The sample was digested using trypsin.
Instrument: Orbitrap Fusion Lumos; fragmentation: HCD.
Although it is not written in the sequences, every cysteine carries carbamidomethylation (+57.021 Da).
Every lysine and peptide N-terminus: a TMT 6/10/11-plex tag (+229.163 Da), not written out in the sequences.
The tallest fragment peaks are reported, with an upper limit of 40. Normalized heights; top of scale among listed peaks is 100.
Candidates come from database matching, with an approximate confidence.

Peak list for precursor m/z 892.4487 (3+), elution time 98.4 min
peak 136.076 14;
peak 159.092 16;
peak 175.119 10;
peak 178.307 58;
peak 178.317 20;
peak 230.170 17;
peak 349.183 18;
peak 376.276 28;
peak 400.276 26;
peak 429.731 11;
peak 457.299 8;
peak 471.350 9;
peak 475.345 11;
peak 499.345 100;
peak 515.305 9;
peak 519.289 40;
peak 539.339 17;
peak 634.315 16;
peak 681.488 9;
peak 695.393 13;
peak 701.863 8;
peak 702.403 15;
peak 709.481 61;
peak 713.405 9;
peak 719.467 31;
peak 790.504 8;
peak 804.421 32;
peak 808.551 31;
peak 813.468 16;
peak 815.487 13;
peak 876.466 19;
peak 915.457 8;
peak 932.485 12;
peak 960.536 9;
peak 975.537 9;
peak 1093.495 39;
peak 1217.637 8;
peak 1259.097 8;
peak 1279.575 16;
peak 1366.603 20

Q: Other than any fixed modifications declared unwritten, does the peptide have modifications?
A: Yes. To report: deamidation on Q15.

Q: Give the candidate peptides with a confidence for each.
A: GLVPLVGSNNESWCQ(deam)GLDGLSSR [high, 90%]

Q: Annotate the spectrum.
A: 159.092 = immonium W, 175.119 = y1, 230.170 = intact tag, 349.183 = y3, 400.276 = b2, 471.350 = a3, 499.345 = b3, 519.289 = y5, 634.315 = y6, 681.488 = a5, 709.481 = b5, 804.421 = y8, 808.551 = b6, 915.457 = y9-18, 1093.495 = y10, 1279.575 = y11, 1366.603 = y12

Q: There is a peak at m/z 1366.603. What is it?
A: m/z 1366.603: y12, the last 12 residues (SWCQGLDGLSSR), charge 1+.

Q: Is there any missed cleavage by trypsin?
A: Zero missed sites.

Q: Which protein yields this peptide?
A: Fructose-bisphosphate aldolase 2, chloroplastic (FBA2, Q944G9), residues 150 to 172 (not unique: other genes encoding it, 1).